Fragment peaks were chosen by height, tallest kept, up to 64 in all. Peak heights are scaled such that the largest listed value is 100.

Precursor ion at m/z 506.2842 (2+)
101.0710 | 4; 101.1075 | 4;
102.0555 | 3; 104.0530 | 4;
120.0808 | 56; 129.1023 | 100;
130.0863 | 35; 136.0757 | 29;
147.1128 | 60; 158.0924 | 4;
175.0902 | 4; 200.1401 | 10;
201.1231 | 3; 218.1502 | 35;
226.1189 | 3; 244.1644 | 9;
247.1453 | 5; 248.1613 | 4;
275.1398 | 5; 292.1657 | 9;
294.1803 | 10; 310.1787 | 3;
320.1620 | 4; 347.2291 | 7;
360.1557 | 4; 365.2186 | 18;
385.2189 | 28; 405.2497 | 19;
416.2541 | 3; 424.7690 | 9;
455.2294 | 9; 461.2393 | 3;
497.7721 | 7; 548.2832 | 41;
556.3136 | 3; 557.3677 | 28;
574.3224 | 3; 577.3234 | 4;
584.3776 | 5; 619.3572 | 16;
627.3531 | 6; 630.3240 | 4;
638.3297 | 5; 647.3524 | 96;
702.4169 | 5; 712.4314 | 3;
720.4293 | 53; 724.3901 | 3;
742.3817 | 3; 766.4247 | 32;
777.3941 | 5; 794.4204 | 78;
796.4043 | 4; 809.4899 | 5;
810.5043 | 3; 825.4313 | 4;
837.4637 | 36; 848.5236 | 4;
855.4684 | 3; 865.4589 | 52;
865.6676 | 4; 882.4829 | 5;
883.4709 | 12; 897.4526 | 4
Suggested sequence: RIDYVFAK (prob. 0.99)
PTMs: none
Theoretical neutral mass: 1010.5549 Da
Intensity explained: 73%
Cleavages seen: 7 of 7
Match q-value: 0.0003
Protein: Endonuclease/exonuclease/phosphatase (Celly_2513, F0RI49)
Position in protein: 239-246
Organism: Cellulophaga lytica
Observed mass: 1010.554 Da
Assignments:
| m/z | ion |
|---|---|
| 147.1128 | y1 +K |
| 218.1502 | y2 +A |
| 365.2186 | y3 +F |
| 627.3531 | y5 +YV |
| 742.3817 | y6 +D |
| 855.4684 | y7 +I |
| 385.2189 | b3 +RID |
| 548.2832 | b4 +Y |
| 647.3524 | b5 +V |
| 794.4204 | b6 +F |
| 865.4589 | b7 +A |
| 129.1023 | y1-18 |
| 130.0863 | y1-17 |
| 200.1401 | y2-18 |
| 201.1231 | y2-17 |
| 630.3240 | b5-17 |
| 777.3941 | b6-17 |
| 619.3572 | a5 |
| 766.4247 | a6 |
| 837.4637 | a7 |
| 497.7721 | precursor-17^2 |
| 247.1453 | VF internal |
| 101.1075 | K immonium |
| 120.0808 | F immonium |
| 136.0757 | Y immonium |

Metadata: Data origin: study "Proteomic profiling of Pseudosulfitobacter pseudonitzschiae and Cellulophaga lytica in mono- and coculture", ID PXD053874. Organisms in this study: Cellulophaga lytica and Pseudosulfitobacter pseudonitzschiae. The proteins had been digested by trypsin. Run on Orbitrap Exploris 480, fragmented with HCD.